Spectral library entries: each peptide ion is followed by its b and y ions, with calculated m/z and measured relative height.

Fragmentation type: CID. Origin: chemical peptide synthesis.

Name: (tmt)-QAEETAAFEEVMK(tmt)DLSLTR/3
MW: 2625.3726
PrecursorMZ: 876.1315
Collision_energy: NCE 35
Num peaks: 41
276.167 11 y2
358.229 138 b1
389.251 21 y3
429.266 74 b2
476.283 64 y4
531.329 42 y7 2+
558.308 170 b3
589.367 882 y5
646.384 159 y9 2+
687.351 181 b4
704.394 138 y6
710.905 159 y10 2+
775.427 64 y11 2+
788.399 117 b5
848.961 149 y12 2+
859.436 149 b6
884.479 32 y13 2+
919.998 64 y14 2+
930.473 287 b7
962.000 181 b13 2+
970.522 255 y15 2+
1019.514 999 b14 2+
1035.043 96 y16 2+
1061.652 117 y7
1076.056 170 b15 2+
1077.541 138 b8
1099.564 117 y17 2+
1119.572 96 b16 2+
1135.083 223 y18 2+
1176.114 42 b17 2+
1192.692 149 y8
1206.584 138 b9
1226.638 319 b18 2+
1291.760 53 y9
1335.627 85 b10
1420.803 53 y10
1434.695 53 b11
1549.846 42 y11
1565.735 32 b12
1696.914 42 y12
1767.951 32 y13

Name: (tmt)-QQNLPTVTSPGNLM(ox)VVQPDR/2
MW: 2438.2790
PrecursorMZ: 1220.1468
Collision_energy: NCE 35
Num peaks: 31
358.229 53 b1
387.199 64 y3
486.287 138 b2
515.257 85 y4
572.793 85 y10 2+
600.330 553 b3
614.326 85 y5
713.394 999 y6
715.359 11 y13 2+
810.467 32 b5
860.429 32 y7
911.515 149 b6
973.514 21 y8
1010.583 319 b7
1087.556 21 y9
1111.631 255 b8
1144.578 32 y10
1198.663 276 b9
1241.631 170 y11
1328.663 181 y12
1352.737 21 b11
1429.710 266 y13
1466.780 64 b12
1528.779 53 y14
1579.864 85 b13
1629.827 21 y15
1726.879 574 y16
1825.968 32 b15
1839.963 42 y17
1925.036 53 b16
1954.006 42 y18

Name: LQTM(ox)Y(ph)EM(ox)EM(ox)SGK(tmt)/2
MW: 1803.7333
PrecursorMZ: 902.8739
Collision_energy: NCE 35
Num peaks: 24
343.198 20 b3
376.276 90 y1
433.297 150 y2
472.225 20 y6 2+
490.233 20 b4
520.329 290 y3
658.261 20 y8 2+
667.365 160 y4
731.779 60 y9 2+
733.263 110 b5
782.303 999 y10 2+
796.407 180 y5
846.332 60 y11 2+
862.305 789 b6
943.443 140 y6
1009.341 60 b7
1072.485 150 y7
1138.383 50 b8
1285.419 60 b9
1315.515 130 y8
1372.451 30 b10
1429.472 20 b11
1462.550 40 y9
1563.598 40 y10

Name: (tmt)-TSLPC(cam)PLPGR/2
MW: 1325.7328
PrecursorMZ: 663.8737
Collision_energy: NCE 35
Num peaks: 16
329.193 140 y3
331.218 110 b1
398.710 10 y7 2+
418.250 320 b2
442.277 10 y4
531.334 529 b3
539.330 180 y5
628.387 20 b4
699.361 40 y6
788.417 260 b5
796.413 999 y7
885.470 20 b6
909.497 140 y8
996.530 300 y9
998.554 480 b7
1152.628 80 b9

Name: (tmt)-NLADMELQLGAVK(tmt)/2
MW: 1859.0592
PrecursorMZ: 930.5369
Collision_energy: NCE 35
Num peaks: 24
344.213 160 b1
376.276 350 y1
457.297 180 b2
475.344 190 y2
528.334 180 b3
546.381 130 y3
603.403 450 y4
643.361 999 b4
716.487 330 y5
774.402 170 b5
844.545 200 y6
903.444 430 b6
957.629 300 y7
1016.528 290 b7
1086.672 160 y8
1144.587 420 b8
1217.713 709 y9
1257.671 280 b9
1314.693 150 b10
1332.740 190 y10
1385.730 180 b11
1403.777 180 y11
1484.798 180 b12
1516.861 70 y12

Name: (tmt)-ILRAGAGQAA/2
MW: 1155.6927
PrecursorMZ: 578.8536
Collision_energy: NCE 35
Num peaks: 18
343.254 120 b1
370.753 30 b5 2+
406.271 40 b6 2+
417.209 10 y5
434.782 100 b7 2+
456.338 80 b2
474.231 10 y6
498.811 999 b8 2+
534.330 460 b9 2+
545.268 30 y7
612.439 50 b3
683.477 20 b4
701.369 70 y8
740.498 20 b5
811.535 40 b6
814.453 310 y9
868.557 50 b7
996.615 80 b8

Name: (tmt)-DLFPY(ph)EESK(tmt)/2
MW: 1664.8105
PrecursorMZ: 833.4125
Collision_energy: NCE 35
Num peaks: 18
345.197 270 b1
376.276 80 y1
458.281 420 b2
463.308 90 y2
531.241 20 y6 2+
592.350 60 y3
604.776 50 y7 2+
605.350 799 b3
702.402 30 b4
721.393 30 y4
945.432 20 b5
964.423 60 y5
1061.475 999 y6
1074.475 30 b6
1203.517 70 b7
1208.544 320 y7
1290.549 30 b8
1321.628 120 y8

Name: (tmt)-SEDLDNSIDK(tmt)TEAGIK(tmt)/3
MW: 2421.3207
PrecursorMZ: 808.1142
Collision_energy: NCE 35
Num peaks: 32
317.202 30 b1
376.276 230 y1
446.245 90 b2
489.360 70 y2
546.381 180 y3
561.272 549 b3
602.887 999 y7 2+
617.418 300 y4
660.400 130 y8 2+
674.356 60 b4
716.942 90 y9 2+
746.461 120 y5
760.458 70 y10 2+
788.417 160 b10 2+
789.383 689 b5
817.480 599 y11 2+
838.941 100 b11 2+
847.509 160 y6
874.993 100 y12 2+
903.426 290 b6
931.535 749 y13 2+
938.981 200 b13 2+
967.491 110 b14 2+
989.049 170 y14 2+
990.458 90 b7
1024.033 230 b15 2+
1053.570 60 y15 2+
1103.542 50 b8
1204.767 40 y7
1218.569 569 b9
1319.793 30 y8
1519.910 10 y10